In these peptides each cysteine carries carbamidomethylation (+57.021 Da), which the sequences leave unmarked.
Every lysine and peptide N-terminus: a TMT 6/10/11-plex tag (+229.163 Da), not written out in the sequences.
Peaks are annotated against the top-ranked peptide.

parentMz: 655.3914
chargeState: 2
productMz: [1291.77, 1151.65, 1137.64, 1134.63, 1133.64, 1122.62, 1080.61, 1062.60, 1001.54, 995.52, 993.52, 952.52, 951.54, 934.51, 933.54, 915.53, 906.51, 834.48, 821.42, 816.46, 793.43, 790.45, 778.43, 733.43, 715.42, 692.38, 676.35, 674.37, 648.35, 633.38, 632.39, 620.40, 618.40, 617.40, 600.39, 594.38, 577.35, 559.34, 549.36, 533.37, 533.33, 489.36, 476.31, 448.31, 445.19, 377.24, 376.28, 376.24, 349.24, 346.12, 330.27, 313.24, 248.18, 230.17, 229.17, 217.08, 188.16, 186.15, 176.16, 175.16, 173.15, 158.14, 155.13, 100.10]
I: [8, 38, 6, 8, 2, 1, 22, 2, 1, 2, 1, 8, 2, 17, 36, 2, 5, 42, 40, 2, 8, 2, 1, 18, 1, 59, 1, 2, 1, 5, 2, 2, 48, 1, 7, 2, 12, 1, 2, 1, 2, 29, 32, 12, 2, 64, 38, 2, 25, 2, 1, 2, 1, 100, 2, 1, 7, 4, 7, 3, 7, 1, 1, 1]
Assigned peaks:
230.17 → cleaved tag
377.24 → b1
692.38 → b4
618.40 → y3
834.48 → y5
821.42 → b5
376.28 → y1
933.54 → y6
476.31 → b2
489.36 → y2
349.24 → a1
733.43 → y4
934.51 → b6
448.31 → a2
577.35 → b3
793.43 → a5
600.39 → y3-H2O
906.51 → a6
816.46 → y5-H2O
346.12 → int TDE
674.37 → b4-H2O
549.36 → a3
915.53 → y6-H2O
445.19 → int VTDE
559.34 → b3-H2O
217.08 → int TD
715.42 → y4-H2O
Call: FVTDELK
Match probability: 99%
Close rivals: none in contention
Modified residues: only the fixed ones; Molecular formula: C55[13C]8H102N10[15N]2O17; Monoisotopic mass: 1308.7695 Da; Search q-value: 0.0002

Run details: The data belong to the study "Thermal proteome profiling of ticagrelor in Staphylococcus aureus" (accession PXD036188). The specimen is from Staphylococcus aureus. Sample conditions: tmt mix: ticagrelor doses and temperatures (2D thermal proteome profiling). Digestion protease: trypsin. Instrument used: Q Exactive.